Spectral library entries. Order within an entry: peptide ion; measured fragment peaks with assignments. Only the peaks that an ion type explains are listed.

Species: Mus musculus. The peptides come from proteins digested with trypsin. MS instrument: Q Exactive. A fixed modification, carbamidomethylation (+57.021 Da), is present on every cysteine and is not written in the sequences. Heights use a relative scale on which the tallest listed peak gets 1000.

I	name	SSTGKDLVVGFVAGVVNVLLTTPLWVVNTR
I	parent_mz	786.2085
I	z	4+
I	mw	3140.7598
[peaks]
'228.134': 94 [internal-VAG]
'247.143': 40 [internal-FV]
'276.167': 45 [y2]
'304.165': 67 [internal-VGF]
'313.185': 120 [internal-VVN]
'327.204': 158 [internal-NVL]
'370.212': 51 [internal-GVVN]
'390.212': 78 [y3]
'440.289': 49 [internal-NVLL]
'472.755': 60 [b10(2+)]
'489.279': 298 [y4]
'492.786': 170 [y8(2+)]
'496.291': 51 [internal-PLWV]
'546.296': 80 [b11(2+)]
'588.348': 281 [y5]
'689.348': 90 [b7]
'774.427': 371 [y6]
'788.418': 294 [b8]
'887.494': 200 [b9]
'944.508': 535 [b10]
'984.561': 1000 [y8]
'1085.626': 280 [y9]
'1091.573': 289 [b11]
'1186.662': 586 [y10]
'1299.740': 248 [y11]
'1412.826': 185 [y12]
ID confidence: 0.90